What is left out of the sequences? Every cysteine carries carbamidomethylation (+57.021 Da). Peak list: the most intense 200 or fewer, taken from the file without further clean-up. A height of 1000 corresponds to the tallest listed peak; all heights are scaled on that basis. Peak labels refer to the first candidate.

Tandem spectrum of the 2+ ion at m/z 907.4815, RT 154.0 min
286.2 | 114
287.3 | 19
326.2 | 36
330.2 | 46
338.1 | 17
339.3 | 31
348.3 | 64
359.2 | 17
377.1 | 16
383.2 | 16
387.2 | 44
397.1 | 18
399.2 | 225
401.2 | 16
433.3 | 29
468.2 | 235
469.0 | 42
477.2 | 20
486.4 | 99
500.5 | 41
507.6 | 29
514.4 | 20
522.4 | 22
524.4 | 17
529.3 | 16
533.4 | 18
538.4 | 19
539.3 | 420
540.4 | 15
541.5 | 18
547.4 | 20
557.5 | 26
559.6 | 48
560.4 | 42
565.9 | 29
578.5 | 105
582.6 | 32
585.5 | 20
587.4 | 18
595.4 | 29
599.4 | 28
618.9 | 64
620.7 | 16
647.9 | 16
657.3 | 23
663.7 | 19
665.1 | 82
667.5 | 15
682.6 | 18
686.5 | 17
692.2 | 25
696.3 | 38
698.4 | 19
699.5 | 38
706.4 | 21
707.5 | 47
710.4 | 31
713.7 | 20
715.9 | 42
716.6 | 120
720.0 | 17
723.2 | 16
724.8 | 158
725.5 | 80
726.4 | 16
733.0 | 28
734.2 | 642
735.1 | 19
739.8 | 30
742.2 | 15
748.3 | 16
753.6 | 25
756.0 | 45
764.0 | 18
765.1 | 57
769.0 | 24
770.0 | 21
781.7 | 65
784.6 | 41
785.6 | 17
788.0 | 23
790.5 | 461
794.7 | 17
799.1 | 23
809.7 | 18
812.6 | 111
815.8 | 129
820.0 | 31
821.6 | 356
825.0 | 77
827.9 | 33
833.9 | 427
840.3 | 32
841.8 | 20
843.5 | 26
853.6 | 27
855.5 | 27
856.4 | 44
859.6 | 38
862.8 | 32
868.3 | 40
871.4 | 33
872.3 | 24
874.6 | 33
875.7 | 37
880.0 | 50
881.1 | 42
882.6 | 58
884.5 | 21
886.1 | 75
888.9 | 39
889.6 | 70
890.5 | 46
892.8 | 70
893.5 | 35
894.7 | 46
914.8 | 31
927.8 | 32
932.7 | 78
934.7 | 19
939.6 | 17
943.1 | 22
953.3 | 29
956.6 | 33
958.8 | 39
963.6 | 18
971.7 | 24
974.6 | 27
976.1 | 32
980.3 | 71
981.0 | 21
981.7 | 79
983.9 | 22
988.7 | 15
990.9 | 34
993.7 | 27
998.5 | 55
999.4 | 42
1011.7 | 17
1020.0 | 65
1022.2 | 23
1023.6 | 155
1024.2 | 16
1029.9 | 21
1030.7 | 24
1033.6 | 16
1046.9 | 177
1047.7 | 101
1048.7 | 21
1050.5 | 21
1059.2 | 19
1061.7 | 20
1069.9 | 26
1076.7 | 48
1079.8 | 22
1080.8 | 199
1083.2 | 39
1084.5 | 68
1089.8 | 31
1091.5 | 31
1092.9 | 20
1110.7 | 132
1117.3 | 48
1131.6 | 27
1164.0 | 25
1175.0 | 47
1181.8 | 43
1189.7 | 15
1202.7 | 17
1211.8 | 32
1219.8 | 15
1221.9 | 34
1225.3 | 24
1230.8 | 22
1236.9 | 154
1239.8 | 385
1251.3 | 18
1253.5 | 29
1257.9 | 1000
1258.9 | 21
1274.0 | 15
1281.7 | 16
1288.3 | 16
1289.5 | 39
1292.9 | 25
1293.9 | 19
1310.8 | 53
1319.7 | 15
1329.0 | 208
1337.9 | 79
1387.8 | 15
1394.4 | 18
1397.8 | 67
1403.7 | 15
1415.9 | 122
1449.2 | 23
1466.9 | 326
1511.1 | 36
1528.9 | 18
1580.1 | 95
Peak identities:
- 348.3: y3 +LSE
- 578.5: y5 +TE
- 932.7: y8 +VVR
- 1047.7: y9 +D
- 1257.9: y11 +PL
- 1329.0: y12 +A
- 665.1: y12 2+
- 1415.9: y13 +S
- 821.6: y15 2+ +LL
- 286.2: b2 +[Carbamyl]-EL
- 399.2: b3 +L
- 486.4: b4 +S
- 557.5: b5 +A
- 882.6: b8 +PLD
- 981.7: b9 +V
- 1080.8: b10 +V
- 1236.9: b11 +R
- 1337.9: b12 +T
- 1466.9: b13 +E
- 734.2: b13 2+
- 1580.1: b14 +L
- 790.5: b14 2+
- 833.9: b15 2+ +S
- 716.6: y6-H2O
- 1030.7: y9-NH3
- 1239.8: y11-H2O
- 1310.8: y12-H2O
- 1397.8: y13-H2O
- 812.6: y15-H2O 2+
- 539.3: b5-H2O
- 540.4: b5-H2O 13C
- 1048.7: y9 13C
- 1258.9: y11 13C
Best candidate: [Carbamyl]-ELLSAPLDVVRTELSE (probable, 90%)
Molecular formula: C78H132N20O29
Theoretical neutral mass: 1812.9469 Da
Error: +0.8 ppm
Order not shown by the fragments: P6-L7

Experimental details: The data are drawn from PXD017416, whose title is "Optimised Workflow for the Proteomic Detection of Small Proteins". The sample originates from Bacillus subtilis subsp. subtilis str. 168. The sample: strain: 168 trp+; material: cells; extract: Lys-C digest; method: LTQ Orbitrap Elite, CID. The fragments were produced by CID. MS2 resolution: low (0.5 m/z tolerance).